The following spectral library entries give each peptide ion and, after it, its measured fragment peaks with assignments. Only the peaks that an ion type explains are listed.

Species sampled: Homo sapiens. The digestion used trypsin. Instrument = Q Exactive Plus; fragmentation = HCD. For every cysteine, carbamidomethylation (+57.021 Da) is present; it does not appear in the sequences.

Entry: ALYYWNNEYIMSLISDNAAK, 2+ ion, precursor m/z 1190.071
129.102: I = 9 y1-H2O, 130.086: I = 7 y1-NH3, 136.076: I = 100 immonium Y, 147.113: I = 9 y1, 157.133: I = 18 a2, 159.092: I = 20 immonium W
185.129: I = 24 b2, 218.148: I = 11 y2, 289.189: I = 7 y3, 299.140: I = 28 internal YY-CO, 327.133: I = 8 internal YY, 348.191: I = 67 b3
350.149: I = 12 internal YW, 386.204: I = 6 y4-NH3, 388.143: I = 11 internal SDNA, 403.229: I = 37 y4, 407.158: I = 6 internal NEY, 464.190: I = 9 internal YWN
483.260: I = 15 a4, 511.255: I = 8 b4, 521.199: I = 7 internal NNEY, 605.289: I = 77 y6, 697.334: I = 6 b5, 701.343: I = 8 y7-NH3
718.373: I = 39 y7, 831.452: I = 17 y8, 918.492: I = 42 y9, 1037.434: I = 11 b8-NH3, 1049.528: I = 62 y10, 1162.613: I = 30 y11
1325.681: I = 31 y12
Match confidence: 99%

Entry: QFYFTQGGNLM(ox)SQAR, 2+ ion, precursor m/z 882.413
101.071: I = 13 a1, 120.081: I = 72 immonium F, 136.076: I = 100 immonium Y, 175.119: I = 22 y1, 231.113: I = 45 internal FT-H2O, 248.139: I = 58 a2
249.122: I = 9 internal FT, 258.124: I = 31 b2-H2O, 276.134: I = 47 b2, 283.142: I = 20 internal FY-CO, 311.139: I = 14 internal FY, 377.179: I = 7 internal FTQ
394.175: I = 21 internal YFT-H2O, 412.187: I = 9 internal YFT, 421.185: I = 23 b3-H2O, 422.171: I = 30 b3-NH3, 439.195: I = 39 b3, 461.244: I = 25 y4
544.282: I = 15 y5-CH4SO, 608.279: I = 7 y5, 670.284: I = 9 b5-NH3, 828.422: I = 17 y8-CH4SO, 835.399: I = 9 y7, 873.897: I = 7 prec-NH3++
874.424: I = 7 y8-H2O, 885.452: I = 60 y9-CH4SO, 892.428: I = 16 y8, 949.452: I = 57 y9, 1013.511: I = 29 y10-CH4SO, 1060.474: I = 9 y10-NH3
1077.502: I = 30 y10, 1114.554: I = 51 y11-CH4SO, 1178.559: I = 29 y11, 1261.623: I = 31 y12-CH4SO, 1325.603: I = 20 y12, 1488.669: I = 10 y13
Match confidence: 99%

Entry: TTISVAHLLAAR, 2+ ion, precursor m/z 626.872
110.071: I = 24 immonium H, 159.113: I = 6 internal SV-CO, 173.128: I = 7 internal IS-CO, 175.107: I = 25 a2, 175.119: I = 19 y1, 183.113: I = 5 internal IS-H2O
185.092: I = 27 b2-H2O, 187.108: I = 6 internal SV, 187.144: I = 14 internal TI-CO, 201.123: I = 14 internal IS, 203.102: I = 48 b2, 209.103: I = 7 internal AH
215.139: I = 8 internal TI, 246.157: I = 6 y2, 251.149: I = 5 internal HL, 298.176: I = 23 b3-H2O, 316.190: I = 5 b3, 317.193: I = 14 y3
322.187: I = 6 internal AHL, 340.714: I = 17 y6++, 376.232: I = 14 y7++, 385.208: I = 26 b4-H2O, 395.202: I = 5 internal SVAH, 403.218: I = 10 b4
425.767: I = 7 y8++, 430.277: I = 25 y4, 435.273: I = 4 internal AHLL, 469.283: I = 17 y9++, 484.275: I = 5 b5-H2O, 525.824: I = 13 y10++
543.361: I = 35 y5, 576.353: I = 5 y11++, 680.419: I = 64 y6, 710.386: I = 4 b7, 734.438: I = 5 y7-NH3, 751.457: I = 97 y7
850.526: I = 32 y8, 919.549: I = 4 y9-H2O, 920.533: I = 5 y9-NH3, 937.557: I = 100 y9, 1050.643: I = 32 y10
Match confidence: 99%

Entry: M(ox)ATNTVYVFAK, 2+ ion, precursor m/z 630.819
120.081: I = 100 immonium F, 129.102: I = 14 y1-H2O, 130.086: I = 6 y1-NH3, 136.076: I = 7 immonium Y, 147.113: I = 12 y1, 155.082: I = 5 b2-CH4SO
191.085: I = 10 a2, 201.123: I = 3 y2-NH3, 216.097: I = 2 internal TN, 218.151: I = 5 y2, 219.080: I = 8 b2, 315.166: I = 2 internal NTV
320.124: I = 5 b3, 365.219: I = 6 y3, 627.350: I = 5 y5, 726.417: I = 2 y6, 941.510: I = 2 y8, 1025.528: I = 2 y9-NH3
1042.548: I = 2 y9
Match confidence: 99%

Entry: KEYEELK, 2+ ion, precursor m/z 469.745
101.108: I = 6 a1, 102.055: I = 15 immonium E, 129.102: I = 100 y1-H2O, 130.086: I = 37 y1-NH3, 136.075: I = 13 immonium Y, 147.113: I = 45 y1
240.134: I = 8 b2-H2O, 241.081: I = 3 internal EE-H2O, 241.118: I = 7 b2-NH3, 242.187: I = 6 y2-H2O, 258.144: I = 7 b2, 259.093: I = 10 internal EE
260.197: I = 32 y2, 265.118: I = 8 internal EY-CO, 275.103: I = 6 internal EY-H2O, 293.112: I = 11 internal EY, 340.154: I = 6 b5++, 371.228: I = 10 y3-H2O
389.240: I = 7 y3, 404.146: I = 6 internal EYE-H2O, 422.156: I = 21 internal EYE, 461.233: I = 9 prec-NH3++, 518.280: I = 6 y4, 533.224: I = 4 b4-NH3
535.242: I = 5 internal YEEL, 550.249: I = 4 b4, 551.196: I = 5 internal EYEE, 662.265: I = 7 b5-NH3, 681.346: I = 23 y5, 764.383: I = 4 a6
792.382: I = 10 b6, 810.388: I = 28 y6
Match confidence: 99%